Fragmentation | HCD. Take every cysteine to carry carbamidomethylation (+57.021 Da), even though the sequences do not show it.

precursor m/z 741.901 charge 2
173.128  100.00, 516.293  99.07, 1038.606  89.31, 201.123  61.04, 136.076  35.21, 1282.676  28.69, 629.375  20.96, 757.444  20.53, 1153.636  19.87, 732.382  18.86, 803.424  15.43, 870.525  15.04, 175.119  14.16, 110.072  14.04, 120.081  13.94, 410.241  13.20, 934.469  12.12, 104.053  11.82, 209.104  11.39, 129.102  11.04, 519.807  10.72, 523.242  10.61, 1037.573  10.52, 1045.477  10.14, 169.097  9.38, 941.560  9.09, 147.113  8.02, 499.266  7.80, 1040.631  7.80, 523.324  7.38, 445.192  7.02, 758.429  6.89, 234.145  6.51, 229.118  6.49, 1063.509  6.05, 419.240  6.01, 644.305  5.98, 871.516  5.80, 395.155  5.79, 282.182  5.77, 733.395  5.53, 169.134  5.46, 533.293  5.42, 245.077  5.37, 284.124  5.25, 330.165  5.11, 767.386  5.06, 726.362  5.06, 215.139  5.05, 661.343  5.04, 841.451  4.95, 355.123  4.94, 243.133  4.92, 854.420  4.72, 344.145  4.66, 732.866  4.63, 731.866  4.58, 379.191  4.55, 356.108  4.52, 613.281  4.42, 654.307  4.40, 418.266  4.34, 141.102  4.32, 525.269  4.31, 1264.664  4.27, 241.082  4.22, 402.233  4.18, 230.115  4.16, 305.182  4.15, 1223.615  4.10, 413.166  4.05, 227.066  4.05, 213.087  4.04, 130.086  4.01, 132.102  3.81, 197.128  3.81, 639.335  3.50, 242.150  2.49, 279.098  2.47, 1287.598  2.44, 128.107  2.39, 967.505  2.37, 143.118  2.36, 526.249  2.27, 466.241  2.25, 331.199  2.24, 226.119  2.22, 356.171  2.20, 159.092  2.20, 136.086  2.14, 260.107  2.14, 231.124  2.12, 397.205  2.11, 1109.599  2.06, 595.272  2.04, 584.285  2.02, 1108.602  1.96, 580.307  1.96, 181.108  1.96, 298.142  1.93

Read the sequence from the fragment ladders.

The neutral mass calculated from the precursor m/z 741.901 and charge 2+ is 1481.787 Da.

Series: y; read from: C-terminus; start: water plus a proton (19.018):
y1 175.119: +156.101 = R
y3 419.240: +244.121 = a mass that would fit F + P, or L/I + M
y4 516.293: +97.053 = P
y5 629.375: +113.082 = L/I
y7 870.525: +241.150 = a mass that would fit L/I + Q
y8 941.560: +71.035 = A
y9 1038.606: +97.046 = P
y10 1153.636: +115.030 = D
y11 1282.676: +129.040 = E
Last y ion to MH+: 200.12 = a mass that would fit L/I + S, or T + V

b ions: N-terminus first, starting mass one proton (1.007):
b2 201.123: +200.116 = a mass that would fit L/I + S, or T + V
b3 330.165: +129.042 = E
b4 445.192: +115.027 = D
b6 613.281: +168.089 = a mass that would fit A + P
b7 726.362: +113.081 = L/I
b8 854.420: +128.058 = Q
b9 967.505: +113.085 = L/I

That gives [gap 200.116]EDPALQLP[gap 244.121]R; these steps do not settle the rest. L stands for leucine or isoleucine, which have the same mass.

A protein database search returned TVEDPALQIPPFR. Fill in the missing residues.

Gap 200.116 -> TV (200.116)
Gap 244.121 -> PF (244.121)
The peptide's calculated mass is 1481.788 Da.

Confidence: 99%
Fragment matches: a2 = 173.13, y4 = 516.29, y9 = 1038.61, b2 = 201.12, y11 = 1282.68, y5 = 629.38, y10 = 1153.64, y7 = 870.53, y1 = 175.12, Imm-F = 120.08, internal PALQ = 410.24, y9++ = 519.81, internal PA = 169.10, y8 = 941.56, y4-NH3 = 499.27, internal PALQI = 523.32, b4 = 445.19, internal VE = 229.12, y3 = 419.24, internal PAL = 282.18, precursor-NH3++ = 733.40, internal ED = 245.08, internal DPA = 284.12, b3 = 330.17, b7 = 726.36, b8 = 854.42, internal VED = 344.15, b6 = 613.28, internal PA-CO = 141.10, y11-H2O = 1264.66, internal EDPA = 413.17, internal ED-H2O = 227.07, internal DP = 213.09, internal LQ = 242.15, b9 = 967.51, internal DPAL = 397.21, b6-H2O = 595.27